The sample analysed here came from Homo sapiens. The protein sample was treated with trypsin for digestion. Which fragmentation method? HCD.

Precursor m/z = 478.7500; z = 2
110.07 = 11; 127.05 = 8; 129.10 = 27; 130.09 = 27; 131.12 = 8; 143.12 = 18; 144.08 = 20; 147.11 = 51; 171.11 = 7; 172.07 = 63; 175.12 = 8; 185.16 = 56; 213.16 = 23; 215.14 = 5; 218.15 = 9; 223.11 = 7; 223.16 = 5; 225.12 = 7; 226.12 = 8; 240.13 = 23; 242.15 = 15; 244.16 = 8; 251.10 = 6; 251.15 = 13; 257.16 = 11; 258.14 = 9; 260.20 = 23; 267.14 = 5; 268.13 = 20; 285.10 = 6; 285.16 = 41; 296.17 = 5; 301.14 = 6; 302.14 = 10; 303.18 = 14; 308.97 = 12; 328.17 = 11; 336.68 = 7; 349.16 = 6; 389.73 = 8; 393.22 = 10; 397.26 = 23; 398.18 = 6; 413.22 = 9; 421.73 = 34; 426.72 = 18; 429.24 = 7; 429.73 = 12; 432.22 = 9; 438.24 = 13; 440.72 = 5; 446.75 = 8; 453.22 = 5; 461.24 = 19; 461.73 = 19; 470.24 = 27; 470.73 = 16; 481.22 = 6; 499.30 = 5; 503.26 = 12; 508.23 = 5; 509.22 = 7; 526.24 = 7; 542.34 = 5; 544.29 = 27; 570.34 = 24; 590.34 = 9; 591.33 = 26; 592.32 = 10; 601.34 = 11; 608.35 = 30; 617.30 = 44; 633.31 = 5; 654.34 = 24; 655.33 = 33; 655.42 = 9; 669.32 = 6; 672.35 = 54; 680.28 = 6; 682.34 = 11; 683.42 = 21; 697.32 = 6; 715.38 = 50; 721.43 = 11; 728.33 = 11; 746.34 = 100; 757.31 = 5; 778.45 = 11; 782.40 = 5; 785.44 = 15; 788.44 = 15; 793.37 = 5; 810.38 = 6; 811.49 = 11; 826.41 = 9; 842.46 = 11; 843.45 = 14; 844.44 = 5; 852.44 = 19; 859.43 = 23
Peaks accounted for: 172.07 b2, 672.35 y5, 147.11 y1, 285.16 b3, 421.73 y7(2+), 655.33 y5-17, 608.35 y5-64, 130.09 y1-17, 544.29 y4, 470.24 precursor-17(2+), 129.10 y1-18, 397.26 y3, 260.20 y2, 144.08 a2, 268.13 b3-17, 785.44 y6, 721.43 y6-64, 778.45 y7-64, 110.07 imm H, 328.17 y5-17(2+), 842.46 y7, 257.16 a3, 393.22 y6(2+), 413.22 b4, 446.75 precursor-64(2+), 389.73 y7-64(2+), 526.24 internal-LQM[+15.9949]H, 336.68 y5(2+), 680.28 b6-17, 398.18 internal-M[+15.9949]HI, 810.38 b7, 349.16 b6(2+), 267.14 b3-18, 782.40 a7, 793.37 b7-17
ID: NGLQM[+15.9949]HIK
Match probability: 0.99
Modified residues: oxidation on M5; Chemical formula: C40H69N13O12S; Backbone bonds with an ion: 7 of 7; Organism: Homo sapiens; Measured neutral mass: 955.485 Da